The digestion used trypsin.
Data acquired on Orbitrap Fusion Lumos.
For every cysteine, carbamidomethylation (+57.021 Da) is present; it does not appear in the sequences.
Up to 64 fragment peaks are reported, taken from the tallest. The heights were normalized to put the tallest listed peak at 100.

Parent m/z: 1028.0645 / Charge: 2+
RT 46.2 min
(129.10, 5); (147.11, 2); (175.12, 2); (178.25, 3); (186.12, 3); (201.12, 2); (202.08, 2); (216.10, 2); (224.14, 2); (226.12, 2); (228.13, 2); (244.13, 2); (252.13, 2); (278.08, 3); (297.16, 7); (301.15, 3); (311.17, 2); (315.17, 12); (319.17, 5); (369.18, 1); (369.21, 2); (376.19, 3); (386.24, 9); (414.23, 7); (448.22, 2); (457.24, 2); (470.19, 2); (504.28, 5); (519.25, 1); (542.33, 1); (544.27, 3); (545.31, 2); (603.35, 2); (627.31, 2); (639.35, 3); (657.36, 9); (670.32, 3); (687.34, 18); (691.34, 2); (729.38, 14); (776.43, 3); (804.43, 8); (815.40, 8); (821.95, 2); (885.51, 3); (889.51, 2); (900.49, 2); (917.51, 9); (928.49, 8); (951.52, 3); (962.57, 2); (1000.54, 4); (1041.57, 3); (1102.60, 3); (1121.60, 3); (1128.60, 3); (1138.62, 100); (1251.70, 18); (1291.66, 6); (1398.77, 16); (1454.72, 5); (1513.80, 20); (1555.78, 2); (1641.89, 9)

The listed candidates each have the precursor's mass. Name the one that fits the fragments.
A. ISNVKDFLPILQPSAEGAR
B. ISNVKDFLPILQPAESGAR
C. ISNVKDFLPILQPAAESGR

Option C.

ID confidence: almost certain
Matched peaks: y1+ = 175.12, b2+ = 201.12, int SN = 202.08, int QP = 226.12, int KD = 244.13, b3-H2O+ = 297.16, int SNV = 301.15, b3+ = 315.17, y3+ = 319.17, int PAAE = 369.18, int DFL = 376.19, a4+ = 386.24, b4+ = 414.23, y4+ = 448.22, int NVKD = 457.24, int KDFL = 504.28, y5+ = 519.25, b5+ = 542.33, b6-H2O+ = 639.35, b6+ = 657.36, y7-NH3+ = 670.32, y7+ = 687.34, a7+ = 776.43, b7+ = 804.43, y8+ = 815.40, a8+ = 889.51, b8+ = 917.51, y9+ = 928.49, y10+ = 1041.57, y11-NH3+ = 1121.60, y11+ = 1138.62, y12+ = 1251.70, y13+ = 1398.77, y14+ = 1513.80, y15+ = 1641.89